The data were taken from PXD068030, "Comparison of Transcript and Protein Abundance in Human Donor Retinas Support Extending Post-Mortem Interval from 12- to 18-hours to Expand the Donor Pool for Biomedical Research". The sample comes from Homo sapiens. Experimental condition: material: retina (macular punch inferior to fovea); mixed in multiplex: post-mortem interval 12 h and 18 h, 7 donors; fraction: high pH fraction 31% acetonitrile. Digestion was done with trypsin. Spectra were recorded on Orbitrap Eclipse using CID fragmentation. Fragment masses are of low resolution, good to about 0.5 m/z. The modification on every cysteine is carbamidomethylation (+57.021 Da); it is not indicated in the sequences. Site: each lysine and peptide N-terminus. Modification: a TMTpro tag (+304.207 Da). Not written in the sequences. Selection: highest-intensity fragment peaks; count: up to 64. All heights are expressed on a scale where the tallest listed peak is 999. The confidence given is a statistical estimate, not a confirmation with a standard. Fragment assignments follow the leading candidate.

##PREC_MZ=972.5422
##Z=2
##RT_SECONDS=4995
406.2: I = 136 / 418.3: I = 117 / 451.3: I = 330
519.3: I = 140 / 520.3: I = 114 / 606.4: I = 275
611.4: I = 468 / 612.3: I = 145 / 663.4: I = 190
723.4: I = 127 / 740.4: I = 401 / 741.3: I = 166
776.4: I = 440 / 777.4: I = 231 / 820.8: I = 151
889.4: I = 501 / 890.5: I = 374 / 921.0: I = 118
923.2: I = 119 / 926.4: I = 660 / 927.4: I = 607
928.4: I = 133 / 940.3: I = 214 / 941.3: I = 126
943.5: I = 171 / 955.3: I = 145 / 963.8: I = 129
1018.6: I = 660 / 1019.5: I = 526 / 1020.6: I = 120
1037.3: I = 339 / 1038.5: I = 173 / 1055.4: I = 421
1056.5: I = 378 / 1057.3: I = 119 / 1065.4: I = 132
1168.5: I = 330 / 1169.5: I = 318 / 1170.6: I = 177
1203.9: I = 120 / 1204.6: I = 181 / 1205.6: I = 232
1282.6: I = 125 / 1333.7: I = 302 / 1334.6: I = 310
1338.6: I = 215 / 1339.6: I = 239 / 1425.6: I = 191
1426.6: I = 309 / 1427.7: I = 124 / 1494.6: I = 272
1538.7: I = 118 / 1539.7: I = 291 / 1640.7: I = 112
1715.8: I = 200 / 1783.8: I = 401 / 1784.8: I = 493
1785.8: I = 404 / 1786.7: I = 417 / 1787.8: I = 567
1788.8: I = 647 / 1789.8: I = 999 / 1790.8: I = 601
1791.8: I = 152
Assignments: 451.3 y1 +K; 611.4 y2 +C; 740.4 y3 +E; 926.4 y4 +W; 1055.4 y5 +E; 1168.5 y6 +L; 1338.6 y8 +GL; 1425.6 y9 +S; 1538.7 y10 +L; 406.2 b1 +T; 519.3 b2 +L; 606.4 b3 +S; 663.4 b4 +G; 776.4 b5 +L; 889.4 b6 +L; 1018.6 b7 +E; 1204.6 b8 +W; 1333.7 b9 +E; 723.4 y3-NH3; 963.8 prec-H2O++; 612.3 y2 iso1; 741.3 y3 iso1; 777.4 b5 iso1; 1019.5 b7 iso1; 1334.6 b9 iso1
Shortlist:
- TLSGLLEWECK	firm, 99%
PTMs: only the fixed ones | Error: +0.8 ppm | Matched intensity: 41% | Bonds covered: 10 of 10 | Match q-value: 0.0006 | Protein match: Heterogeneous nuclear ribonucleoprotein L-like (HNRNPLL, Q8WVV9) | Measured neutral mass: 1943.070 Da | Residues whose order the peaks leave open: none